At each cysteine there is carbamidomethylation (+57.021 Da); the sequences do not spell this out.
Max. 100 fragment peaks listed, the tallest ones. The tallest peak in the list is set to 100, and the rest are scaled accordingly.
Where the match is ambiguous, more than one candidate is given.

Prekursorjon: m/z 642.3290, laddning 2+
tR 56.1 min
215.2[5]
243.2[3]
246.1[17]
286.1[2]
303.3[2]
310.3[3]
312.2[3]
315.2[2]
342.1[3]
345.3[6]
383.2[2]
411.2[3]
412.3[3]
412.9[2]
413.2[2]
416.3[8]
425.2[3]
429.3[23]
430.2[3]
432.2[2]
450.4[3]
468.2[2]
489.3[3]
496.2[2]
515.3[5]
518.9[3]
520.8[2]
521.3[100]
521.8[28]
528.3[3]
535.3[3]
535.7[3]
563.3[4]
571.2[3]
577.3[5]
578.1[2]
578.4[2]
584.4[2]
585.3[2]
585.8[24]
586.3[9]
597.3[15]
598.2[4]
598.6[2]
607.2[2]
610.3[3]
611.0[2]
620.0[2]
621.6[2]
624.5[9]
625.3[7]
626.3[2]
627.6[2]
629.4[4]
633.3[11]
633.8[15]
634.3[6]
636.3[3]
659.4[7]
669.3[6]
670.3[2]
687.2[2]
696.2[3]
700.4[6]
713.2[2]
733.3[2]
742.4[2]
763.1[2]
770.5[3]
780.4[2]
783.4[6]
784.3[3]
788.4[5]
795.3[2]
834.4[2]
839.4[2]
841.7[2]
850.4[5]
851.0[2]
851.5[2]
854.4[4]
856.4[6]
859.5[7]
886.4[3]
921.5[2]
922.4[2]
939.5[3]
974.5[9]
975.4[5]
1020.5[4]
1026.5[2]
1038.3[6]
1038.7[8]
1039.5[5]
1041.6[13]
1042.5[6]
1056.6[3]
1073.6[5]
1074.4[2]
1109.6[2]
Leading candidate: IPVDAEGIQDAR
Estimated probability: 0.99
Modified residues: none; Chemical formula: C54H90N16O20; Monoisotopic mass: 1282.6517 Da; Intensity explained: 23%; Species: Prymnesium parvum; Neutral mass: 1282.643 Da
Labelled peaks:
246.1: y2
489.3: y4
659.4: y6
788.4: y7
859.5: y8
974.5: y9
1073.6: y10
585.8: y11^2+
310.3: b3
425.2: b4
496.2: b5
584.4: y5-H2O
770.5: y7-H2O
1020.5: b10-H2O
468.2: a5
597.3: a6
633.3: precursor-H2O^2+
975.4: y9 M+1

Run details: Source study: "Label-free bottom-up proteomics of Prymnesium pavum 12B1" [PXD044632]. The sample was sourced from Prymnesium parvum. Sample conditions: strain: 12B1; material: lyophilized cell pellet; extract: tryptic peptides (urea/SDS lysate). Digestion: trypsin. Measured on Orbitrap Fusion (CID). The fragment scans are low resolution (about ±0.5 m/z).